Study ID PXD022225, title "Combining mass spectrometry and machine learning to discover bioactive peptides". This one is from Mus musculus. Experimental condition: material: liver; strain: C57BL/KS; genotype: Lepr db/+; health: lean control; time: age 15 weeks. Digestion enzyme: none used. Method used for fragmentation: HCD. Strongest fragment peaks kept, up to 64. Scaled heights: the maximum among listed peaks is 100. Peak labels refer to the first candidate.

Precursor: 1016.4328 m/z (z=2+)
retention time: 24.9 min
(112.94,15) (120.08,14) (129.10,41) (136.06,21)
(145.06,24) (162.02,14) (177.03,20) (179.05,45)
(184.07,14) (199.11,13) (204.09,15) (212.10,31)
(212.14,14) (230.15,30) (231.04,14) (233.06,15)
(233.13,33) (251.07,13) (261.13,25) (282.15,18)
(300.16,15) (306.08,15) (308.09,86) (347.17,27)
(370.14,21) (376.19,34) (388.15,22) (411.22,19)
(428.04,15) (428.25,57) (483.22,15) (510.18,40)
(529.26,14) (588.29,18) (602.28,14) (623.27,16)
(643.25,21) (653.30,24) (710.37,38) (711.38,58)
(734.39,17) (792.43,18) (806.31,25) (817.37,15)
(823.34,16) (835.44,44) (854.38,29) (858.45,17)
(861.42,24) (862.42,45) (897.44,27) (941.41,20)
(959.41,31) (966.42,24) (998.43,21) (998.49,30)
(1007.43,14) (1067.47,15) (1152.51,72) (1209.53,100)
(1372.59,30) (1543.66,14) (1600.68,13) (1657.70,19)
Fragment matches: {"y4": 376.19, "y7": 653.30, "y10": 854.38, "y11": 941.41, "y12": 998.43, "y14": 1152.51, "y15": 1209.53, "y16": 1372.59, "y18": 1543.66, "y19": 1600.68, "y20": 1657.70, "y22(2+)": 959.41, "b3": 212.10, "b9": 823.34, "b8-17": 643.25, "b9-17": 806.31, "parent-18(2+)": 1007.43}
Candidate: GGPYGGGNYGPGGSGGSGGYGGRS
Estimated probability: 99%
Mods: none
Elemental formula: C84H118N28O32
Calculated mass: 2030.8467 Da
Error: +2.1 ppm
Explained intensity: 31%
Protein match: Heterogeneous nuclear ribonucleoproteins A2/B1 (Hnrnpa2b1, O88569)
Observed mass: 2030.851 Da